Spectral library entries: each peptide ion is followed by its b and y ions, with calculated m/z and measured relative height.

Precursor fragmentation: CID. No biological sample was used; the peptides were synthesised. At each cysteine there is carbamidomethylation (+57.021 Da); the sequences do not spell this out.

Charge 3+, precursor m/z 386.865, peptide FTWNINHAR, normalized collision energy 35
455.736(100) [y7++]
506.260(24) [y8++]
249.123(23) [b2]
249.133(23) [y4++]
362.696(8) [y6++]
497.258(5) [y4]
175.119(2) [y1]
305.675(2) [y5++]
610.342(1) [y5]
246.156(1) [y2]
724.385(1) [y6]
549.246(1) [b4]
492.738(1) [b8++]
383.215(1) [y3]
192.111(1) [y3++]
435.203(1) [b3]
662.330(1) [b5]
776.373(1) [b6]
910.464(1) [y7]

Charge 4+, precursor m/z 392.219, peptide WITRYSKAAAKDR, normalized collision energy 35
460.597(100) [y12+++]
422.902(76) [y11+++]
464.586(63) [b12+++]
383.545(26) [b10+++]
380.227(11) [y7++]
175.119(8) [y1]
290.146(6) [y2]
489.278(5) [y4]
539.296(5) [b9++]
418.241(4) [y3]
300.171(4) [b2]
316.180(3) [y6++]
560.315(2) [y5]
280.661(2) [y5++]
503.777(2) [b8++]
337.186(2) [y9+++]
279.163(2) [b4++]
282.831(2) [y8+++]
505.275(2) [y9++]
401.218(2) [b3]
360.695(1) [b5++]
557.319(1) [b4]
631.352(1) [y6]
245.143(1) [y4++]
336.187(1) [b8+++]
209.624(1) [y3++]
253.821(1) [y7+++]
468.259(1) [b7++]
574.814(1) [b10++]
426.244(1) [b11+++]
583.325(1) [y10++]
312.508(1) [b7+++]
638.862(1) [b11++]
807.415(1) [b6]
163.764(1) [y4+++]
211.122(1) [y6+++]
690.391(1) [y12++]
1006.547(1) [b8]
720.383(1) [b5]
404.211(1) [b6++]
696.375(1) [b12++]
935.510(1) [b7]

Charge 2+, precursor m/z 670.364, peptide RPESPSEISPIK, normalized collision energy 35
983.479(100) [b9]
783.363(75) [b7]
357.250(59) [y3]
1193.616(43) [b11]
896.447(38) [b8]
557.366(31) [y5]
444.282(27) [y4]
957.525(20) [y9]
383.204(19) [b3]
540.770(16) [b10++]
254.161(15) [b2]
1183.620(15) [y11]
1086.568(12) [y10]
492.243(11) [b9++]
870.493(8) [y8]
470.236(7) [b4]
654.321(7) [b6]
597.312(5) [b11++]
260.197(5) [y2]
448.727(4) [b8++]
592.314(3) [y11++]
773.440(2) [y7]
686.408(1) [y6]
1080.532(1) [b10]
567.289(1) [b5]
392.185(1) [b7++]
479.266(1) [y9++]
543.787(1) [y10++]
327.664(1) [b6++]
387.224(1) [y7++]

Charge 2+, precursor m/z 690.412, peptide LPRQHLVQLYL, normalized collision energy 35
624.864(100) [b10++]
543.333(78) [b9++]
486.791(38) [b8++]
844.515(23) [b7]
745.447(11) [b6]
972.574(8) [b8]
633.870(6) [y10++]
632.363(6) [b5]
536.308(5) [y4]
1085.658(5) [b9]
295.165(4) [y2]
422.761(3) [b7++]
635.376(2) [y5]
373.227(2) [b6++]
408.249(2) [y3]
495.304(1) [b4]
885.519(1) [y7]
367.245(1) [b3]
585.343(1) [y9++]
316.685(1) [b5++]
748.460(1) [y6]
1013.578(1) [y8]
1169.679(1) [y9]
1248.721(1) [b10]
211.144(1) [b2]
507.293(1) [y8++]
443.263(1) [y7++]
1266.732(1) [y10]

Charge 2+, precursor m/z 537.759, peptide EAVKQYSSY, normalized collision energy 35
269.113(100) [y2]
182.081(69) [y1]
356.145(67) [y3]
775.362(65) [y6]
806.404(38) [b7]
893.436(34) [b8]
437.719(27) [y7++]
647.267(22) [y5]
719.372(22) [b6]
874.430(19) [y7]
201.087(8) [b2]
300.155(8) [b3]
447.222(8) [b8++]
556.309(6) [b5]
473.237(3) [y8++]
428.250(2) [b4]
403.706(2) [b7++]
388.185(1) [y6++]
945.468(1) [y8]
360.190(1) [b6++]

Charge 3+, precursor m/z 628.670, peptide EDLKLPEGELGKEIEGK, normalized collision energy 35
643.335(100) [y12++]
699.877(92) [y13++]
763.925(44) [y14++]
760.420(43) [y7]
437.256(40) [y8++]
840.938(36) [b15++]
530.288(33) [y10++]
204.134(28) [y2]
575.304(16) [y5]
820.467(16) [y15++]
599.340(15) [b5]
873.504(14) [y8]
1011.499(11) [b9]
446.261(10) [y4]
825.435(10) [b7]
703.398(9) [y6]
719.875(8) [b13++]
380.714(8) [y7++]
869.449(7) [b16++]
1059.568(7) [y10]
594.809(7) [y11++]
776.417(6) [b14++]
245.077(5) [b2]
486.256(5) [b4]
413.221(5) [b7++]
333.177(4) [y3]
1124.583(4) [b10]
358.161(3) [b3]
655.354(3) [b12++]
352.203(2) [y6++]
1181.605(2) [b11]
1285.663(2) [y12]
501.777(2) [y9++]
243.632(2) [b4++]
882.457(2) [b8]
696.393(2) [b6]
506.253(2) [b9++]
1188.611(1) [y11]
1002.547(1) [y9]
591.306(1) [b11++]
300.174(1) [b5++]
562.795(1) [b10++]
1309.700(1) [b12]
1398.747(1) [y13]
1438.742(1) [b13]
288.155(1) [y5++]
348.700(1) [b6++]
1551.826(1) [b14]

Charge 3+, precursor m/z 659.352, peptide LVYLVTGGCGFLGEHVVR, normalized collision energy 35
882.448(100) [y16++]
744.375(46) [y14++]
694.841(32) [y13++]
644.317(24) [y12++]
800.917(22) [y15++]
615.806(10) [y11++]
489.307(8) [b4]
376.223(8) [b3]
689.423(7) [b6]
746.445(5) [b7]
213.160(3) [b2]
587.295(3) [y10++]
901.469(2) [b17++]
931.983(1) [y17++]
507.280(1) [y9++]
803.466(1) [b8]
639.357(1) [y5]
809.463(1) [y7]
348.693(1) [y6++]
510.315(1) [y4]
851.935(1) [b16++]
255.661(1) [y4++]
373.256(1) [y3]
963.497(1) [b9]
274.187(1) [y2]
405.235(1) [y7++]
1020.518(1) [b10]
956.531(1) [y8]
1013.553(1) [y9]
1280.671(1) [b12]
1167.587(1) [b11]
1173.583(1) [y10]
1603.794(1) [b15]
320.182(1) [y5++]
1600.826(1) [y15]
187.132(1) [y3++]

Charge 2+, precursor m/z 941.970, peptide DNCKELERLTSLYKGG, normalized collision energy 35
875.943(100) [b14++]
884.457(65) [y15++]
904.454(50) [b15++]
1459.721(35) [b12]
1622.784(24) [b13]
811.896(20) [b13++]
994.568(18) [y9]
1259.605(16) [b10]
1236.695(14) [y11]
1365.737(12) [y12]
730.364(11) [b12++]
838.467(11) [y8]
1158.557(11) [b9]
827.435(10) [y14++]
424.219(10) [y4]
624.335(9) [y6]
1123.611(9) [y10]
1045.473(8) [b8]
647.245(8) [b5]
889.372(7) [b7]
747.420(7) [y13++]
725.383(7) [y7]
1346.637(6) [b11]
760.329(5) [b6]
630.306(4) [b10++]
390.108(4) [b3]
537.303(4) [y5]
683.372(4) [y12++]
673.822(3) [b11++]
1493.832(3) [y13]
579.782(2) [b9++]
518.203(2) [b4]
523.240(1) [b8++]
562.309(1) [y10++]
419.737(1) [y8++]
1653.863(1) [y14]
261.156(1) [y3]

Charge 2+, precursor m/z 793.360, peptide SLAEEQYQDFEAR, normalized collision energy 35
765.353(100) [y6]
928.416(91) [y7]
637.294(76) [y5]
693.302(63) [y11++]
1056.474(55) [y8]
1185.517(53) [y9]
522.267(36) [y4]
821.368(27) [b7]
658.304(26) [b6]
375.199(25) [y3]
949.426(20) [b8]
1211.521(20) [b10]
1064.453(20) [b9]
1314.560(19) [y10]
1340.564(17) [b11]
246.156(12) [y2]
401.203(10) [b4]
1411.601(10) [b12]
530.246(10) [b5]
657.784(10) [y10++]
1385.597(9) [y11]
272.160(7) [b3]
383.180(6) [y6++]
593.262(3) [y9++]
464.712(2) [y7++]

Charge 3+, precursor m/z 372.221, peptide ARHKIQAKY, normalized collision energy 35
467.291(100) [b8++]
182.081(26) [y1]
303.695(24) [b5++]
403.243(14) [b7++]
365.204(12) [b3]
247.153(10) [b4++]
493.299(9) [b4]
381.213(8) [y3]
509.272(6) [y4]
444.259(6) [y7++]
228.146(3) [b2]
622.356(3) [y5]
805.479(2) [b7]
183.106(2) [b3++]
310.176(2) [y2]
255.140(1) [y4++]
367.725(1) [b6++]
606.383(1) [b5]
734.442(1) [b6]
155.592(1) [y2++]

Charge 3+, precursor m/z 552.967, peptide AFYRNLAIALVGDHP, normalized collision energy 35
425.178(100) [y4]
616.861(89) [b11++]
567.327(84) [b10++]
510.785(69) [b9++]
771.415(65) [b14++]
524.246(57) [y5]
645.372(34) [b12++]
475.266(28) [b8++]
637.330(25) [y6]
708.367(20) [y7]
368.156(14) [y3]
1020.562(13) [b9]
836.441(12) [b7]
418.724(12) [b7++]
560.311(11) [y11++]
411.229(10) [y8++]
638.362(9) [y12++]
821.452(8) [y8]
949.525(6) [b8]
253.130(4) [y2]
354.687(4) [y7++]
319.169(4) [y6++]
503.290(3) [y10++]
719.894(3) [y13++]
1119.616(2) [y11]
1133.647(2) [b10]
702.885(2) [b13++]
765.404(2) [b6]
383.206(2) [b6++]
446.748(1) [y9++]
892.489(1) [y9]
262.627(1) [y5++]
219.113(1) [b2]
652.320(1) [b5]
213.093(1) [y4++]
382.176(1) [b3]
793.428(1) [y14++]
1005.573(1) [y10]
269.642(1) [b4++]
1232.715(1) [b11]

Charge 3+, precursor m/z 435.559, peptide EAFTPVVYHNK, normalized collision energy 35
552.795(100) [y9++]
479.261(86) [y8++]
660.346(72) [y5]
561.278(16) [y4]
261.156(8) [y2]
380.211(5) [y6++]
759.415(4) [y6]
398.215(4) [y3]
281.143(3) [y4++]
201.087(2) [b2]
588.314(1) [y10++]
546.256(1) [b5]
522.761(1) [b9++]
147.113(1) [y1]
645.324(1) [b6]
199.611(1) [y3++]
348.155(1) [b3]
449.203(1) [b4]
856.468(1) [y7]
744.393(1) [b7]
131.081(1) [y2++]
907.456(1) [b8]

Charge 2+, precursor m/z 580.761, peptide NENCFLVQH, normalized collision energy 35
383.204(100) [y3]
917.430(90) [y7]
496.288(49) [y4]
643.356(49) [y5]
803.387(41) [y6]
778.319(33) [b6]
244.093(33) [b2]
518.166(25) [b4]
284.135(16) [y2]
877.387(13) [b7]
523.740(11) [y8++]
665.235(11) [b5]
459.219(11) [y7++]
358.136(10) [b3]
1005.446(9) [b8]
402.197(3) [y6++]
1046.472(1) [y8]
322.182(1) [y5++]

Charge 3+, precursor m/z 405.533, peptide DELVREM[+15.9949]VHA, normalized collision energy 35
485.761(100) [y8++]
429.219(38) [y7++]
245.077(17) [b2]
379.684(17) [y6++]
473.218(14) [y4]
358.161(4) [b3]
563.271(4) [b9++]
550.282(2) [y9++]
457.229(1) [b4]
227.114(1) [y2]
494.742(1) [b8++]
602.260(1) [y5]
307.169(1) [b5++]
326.182(1) [y3]
445.208(1) [b7++]
237.112(1) [y4++]
301.634(1) [y5++]
613.330(1) [b5]
758.361(1) [y6]
742.373(1) [b6]
988.477(1) [b8]
889.408(1) [b7]
857.430(1) [y7]